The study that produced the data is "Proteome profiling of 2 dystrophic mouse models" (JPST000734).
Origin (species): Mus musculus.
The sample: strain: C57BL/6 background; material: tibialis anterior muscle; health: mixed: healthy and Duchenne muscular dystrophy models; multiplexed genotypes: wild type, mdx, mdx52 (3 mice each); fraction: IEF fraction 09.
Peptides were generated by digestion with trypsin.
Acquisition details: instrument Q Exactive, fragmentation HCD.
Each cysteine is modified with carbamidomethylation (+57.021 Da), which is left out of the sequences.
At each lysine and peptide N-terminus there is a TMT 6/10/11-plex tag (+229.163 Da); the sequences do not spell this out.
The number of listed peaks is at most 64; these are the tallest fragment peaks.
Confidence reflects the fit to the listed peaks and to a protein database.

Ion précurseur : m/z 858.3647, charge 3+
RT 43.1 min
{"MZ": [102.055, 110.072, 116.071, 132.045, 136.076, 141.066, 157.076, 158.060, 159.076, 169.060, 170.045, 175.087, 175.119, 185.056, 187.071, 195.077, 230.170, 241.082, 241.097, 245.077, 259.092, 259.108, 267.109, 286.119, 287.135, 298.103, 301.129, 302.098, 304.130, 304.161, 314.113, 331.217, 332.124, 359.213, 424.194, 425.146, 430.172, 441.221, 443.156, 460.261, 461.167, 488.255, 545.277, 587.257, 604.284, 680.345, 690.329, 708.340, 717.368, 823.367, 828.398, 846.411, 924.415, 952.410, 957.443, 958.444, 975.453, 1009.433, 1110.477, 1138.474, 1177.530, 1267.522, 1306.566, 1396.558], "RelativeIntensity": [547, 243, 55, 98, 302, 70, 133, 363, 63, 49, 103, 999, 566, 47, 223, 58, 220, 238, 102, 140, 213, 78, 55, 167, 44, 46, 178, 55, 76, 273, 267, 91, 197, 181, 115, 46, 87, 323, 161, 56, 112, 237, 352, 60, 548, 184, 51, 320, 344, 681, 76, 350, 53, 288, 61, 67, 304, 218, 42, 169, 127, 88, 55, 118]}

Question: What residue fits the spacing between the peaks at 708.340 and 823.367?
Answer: The gap comes to 115.027. The residue that fits is aspartate (D), residue mass 115.027.

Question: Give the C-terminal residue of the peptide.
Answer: R, arginine.

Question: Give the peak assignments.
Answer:
175.119,y1 +R
304.161,y2 +E
441.221,y3 +H
604.284,y4 +Y
717.368,y5 +I
846.411,y6 +E
975.453,y7 +E
1177.530,y8 +W(ox)
1306.566,y9 +E
359.213,b1 +E
488.255,b2 +E
545.277,b3 +G
708.340,b4 +Y
823.367,b5 +D
952.410,b6 +E
1009.433,b7 +G
1138.474,b8 +E
1267.522,b9 +E
1396.558,b10 +E
287.135,y2-NH3
424.194,y3-NH3
587.257,y4-NH3
828.398,y6-H2O
957.443,y7-H2O
690.329,b4-H2O
331.217,a1
460.261,a2
680.345,a4
924.415,a6
1110.477,a8
159.076,int. EG-CO
169.060,int. EG-H2O
187.071,int. EG
241.082,int. EE-H2O
245.077,int. DE
259.092,int. EE
267.109,int. HE
301.129,int. YH
302.098,int. DEG
304.130,int. EW(ox)-CO
314.113,int. EW(ox)-H2O
332.124,int. EW(ox)
430.172,int. YHE
443.156,int. EEW(ox)-H2O
461.167,int. EEW(ox)
102.055,imm. E
110.072,imm. H
136.076,imm. Y
230.170,cleaved tag
958.444,y7-H2O isotope

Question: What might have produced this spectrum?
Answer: EEGYDEGEEEW(ox)EEIYHER (prob. 90%)